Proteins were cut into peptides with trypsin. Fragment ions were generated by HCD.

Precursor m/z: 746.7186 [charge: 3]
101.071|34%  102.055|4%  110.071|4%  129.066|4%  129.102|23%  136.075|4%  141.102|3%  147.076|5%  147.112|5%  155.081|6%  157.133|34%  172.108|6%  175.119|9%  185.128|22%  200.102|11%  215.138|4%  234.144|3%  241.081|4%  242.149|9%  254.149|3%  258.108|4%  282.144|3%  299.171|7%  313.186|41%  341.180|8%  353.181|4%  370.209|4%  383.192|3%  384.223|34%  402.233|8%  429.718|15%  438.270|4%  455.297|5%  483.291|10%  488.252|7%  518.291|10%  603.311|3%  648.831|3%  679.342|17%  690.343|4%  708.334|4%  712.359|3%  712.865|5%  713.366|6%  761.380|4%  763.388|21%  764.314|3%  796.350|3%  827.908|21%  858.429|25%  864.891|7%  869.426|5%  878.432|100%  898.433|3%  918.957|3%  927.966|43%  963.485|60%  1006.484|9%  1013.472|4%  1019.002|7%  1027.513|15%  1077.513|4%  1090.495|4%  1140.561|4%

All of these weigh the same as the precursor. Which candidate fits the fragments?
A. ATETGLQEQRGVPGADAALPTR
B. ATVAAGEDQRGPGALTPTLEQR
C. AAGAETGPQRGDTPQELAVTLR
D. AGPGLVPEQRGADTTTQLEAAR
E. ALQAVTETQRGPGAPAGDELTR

It is E, ALQAVTETQRGPGAPAGDELTR. How many b and y ions match? 2 for A, 1 for B, 2 for C, 2 for D and 19 for E.

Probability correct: 99%
Peak assignments: 101.071 [imm(Q)], 102.055 [imm(E)], 129.066 [internal GA], 155.081 [internal GP], 157.133 [a2], 172.108 [internal QA-CO], 175.119 [y1], 185.128 [b2], 200.102 [internal QA], 215.138 [internal LT], 242.149 [internal LQ], 299.171 [internal QAV], 313.186 [b3], 384.223 [b4], 429.718 [y8++], 455.297 [a5], 483.291 [b5], 518.291 [y4], 648.831 [y13++], 690.343 [y6], 712.865 [y14++], 713.366 [y14++ M+1], 761.380 [y7], 763.388 [y15++], 827.908 [y16++], 858.429 [y8], 869.426 [y17-H2O++], 878.432 [y17++], 918.957 [y18-H2O++], 927.966 [y18++], 963.485 [y19++], 1019.002 [y20-NH3++], 1027.513 [y20++], 1140.561 [y12]